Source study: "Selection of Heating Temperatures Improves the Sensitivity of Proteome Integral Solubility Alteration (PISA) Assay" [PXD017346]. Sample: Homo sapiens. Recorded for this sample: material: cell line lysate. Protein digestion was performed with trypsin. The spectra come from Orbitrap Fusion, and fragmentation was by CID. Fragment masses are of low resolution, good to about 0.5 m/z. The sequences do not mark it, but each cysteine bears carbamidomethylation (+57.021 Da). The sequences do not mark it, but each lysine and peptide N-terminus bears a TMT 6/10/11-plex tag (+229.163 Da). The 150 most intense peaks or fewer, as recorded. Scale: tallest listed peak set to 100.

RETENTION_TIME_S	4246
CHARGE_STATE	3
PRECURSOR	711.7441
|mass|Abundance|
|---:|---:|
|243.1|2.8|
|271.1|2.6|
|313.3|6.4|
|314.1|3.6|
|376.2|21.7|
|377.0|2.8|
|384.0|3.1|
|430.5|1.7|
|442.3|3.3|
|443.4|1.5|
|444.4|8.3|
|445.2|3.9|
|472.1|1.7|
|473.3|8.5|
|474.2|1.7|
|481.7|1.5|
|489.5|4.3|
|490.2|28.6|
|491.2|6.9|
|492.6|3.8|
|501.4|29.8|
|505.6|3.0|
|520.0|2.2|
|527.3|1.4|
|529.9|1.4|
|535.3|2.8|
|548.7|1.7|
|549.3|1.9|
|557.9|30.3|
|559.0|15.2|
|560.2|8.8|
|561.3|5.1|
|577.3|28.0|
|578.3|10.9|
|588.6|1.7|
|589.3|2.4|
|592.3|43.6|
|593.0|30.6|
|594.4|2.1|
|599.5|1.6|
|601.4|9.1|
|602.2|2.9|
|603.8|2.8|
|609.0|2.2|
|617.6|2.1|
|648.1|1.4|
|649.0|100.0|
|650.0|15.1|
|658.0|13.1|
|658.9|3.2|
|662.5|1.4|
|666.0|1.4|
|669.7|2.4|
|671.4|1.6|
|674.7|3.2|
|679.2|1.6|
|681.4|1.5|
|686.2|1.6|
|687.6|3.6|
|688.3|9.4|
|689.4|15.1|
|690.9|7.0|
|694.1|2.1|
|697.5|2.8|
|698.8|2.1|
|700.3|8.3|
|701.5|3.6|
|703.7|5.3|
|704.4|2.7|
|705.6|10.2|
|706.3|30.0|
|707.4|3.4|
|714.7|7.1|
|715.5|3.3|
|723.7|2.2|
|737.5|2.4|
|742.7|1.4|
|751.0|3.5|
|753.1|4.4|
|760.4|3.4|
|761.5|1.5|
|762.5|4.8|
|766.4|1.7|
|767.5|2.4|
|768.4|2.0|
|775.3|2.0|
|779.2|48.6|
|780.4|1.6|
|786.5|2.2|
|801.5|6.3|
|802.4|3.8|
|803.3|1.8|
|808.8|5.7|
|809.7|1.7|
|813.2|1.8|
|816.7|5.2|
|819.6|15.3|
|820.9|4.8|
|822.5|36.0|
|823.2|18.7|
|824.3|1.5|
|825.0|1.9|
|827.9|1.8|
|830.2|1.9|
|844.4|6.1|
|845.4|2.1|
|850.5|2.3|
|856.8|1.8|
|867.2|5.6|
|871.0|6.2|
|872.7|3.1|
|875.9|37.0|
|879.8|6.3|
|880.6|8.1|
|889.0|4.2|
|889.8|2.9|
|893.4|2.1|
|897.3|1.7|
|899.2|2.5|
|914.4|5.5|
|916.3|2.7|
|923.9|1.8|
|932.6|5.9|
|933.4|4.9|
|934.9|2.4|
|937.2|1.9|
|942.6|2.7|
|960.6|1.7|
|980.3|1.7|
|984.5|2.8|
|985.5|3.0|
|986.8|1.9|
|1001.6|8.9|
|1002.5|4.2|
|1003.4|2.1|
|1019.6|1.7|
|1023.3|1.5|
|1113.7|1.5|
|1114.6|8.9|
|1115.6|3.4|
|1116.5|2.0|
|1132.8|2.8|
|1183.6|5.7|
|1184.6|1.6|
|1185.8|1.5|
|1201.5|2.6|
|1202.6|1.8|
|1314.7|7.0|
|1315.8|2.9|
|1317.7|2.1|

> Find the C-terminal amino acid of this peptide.
Lysine, i.e. K.

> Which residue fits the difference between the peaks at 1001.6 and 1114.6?
Gap of 113.0 observed, consistent with residue mass 113.1 for leucine or isoleucine (L/I).

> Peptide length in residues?
15 amino acid residues.

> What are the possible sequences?
- SSDLQQILSLLESNK, secure, 99%

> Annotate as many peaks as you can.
{"376.2": "y1", "473.3": "y2-NH3", "474.2": "y2-NH3 13C", "490.2": "y2", "501.4": "b7 2+ or y7-H2O 2+", "557.9": "b8 2+", "577.3": "y3", "578.3": "y3 13C", "592.3": "b9-H2O 2+", "601.4": "b9 2+", "649.0": "b10-H2O 2+", "658.0": "b10 2+", "688.3": "y4-H2O", "689.4": "y4-NH3", "705.6": "b11-H2O 2+", "706.3": "y4", "707.4": "y4 13C", "760.4": "b5", "761.5": "b5 13C", "779.2": "b12 2+", "819.6": "y5", "822.5": "b13 2+", "932.6": "y6", "1001.6": "b7", "1002.5": "b7 13C", "1114.6": "b8", "1115.6": "b8 13C", "1132.8": "y8", "1201.5": "b9", "1202.6": "b9 13C", "1314.7": "b10", "1315.8": "b10 13C"}

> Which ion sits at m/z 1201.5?
Ion: b9. m/z: 1201.5. Corresponds to the first 9 residues (SSDLQQILS), charge 1+.

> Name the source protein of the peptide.
Amino acid transporter heavy chain SLC3A2 (SLC3A2, P08195), residues 382 to 396.

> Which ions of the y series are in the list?
y1, y2, y3, y4, y5, y6 and y8.

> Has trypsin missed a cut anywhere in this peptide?
Missed cleavages: none.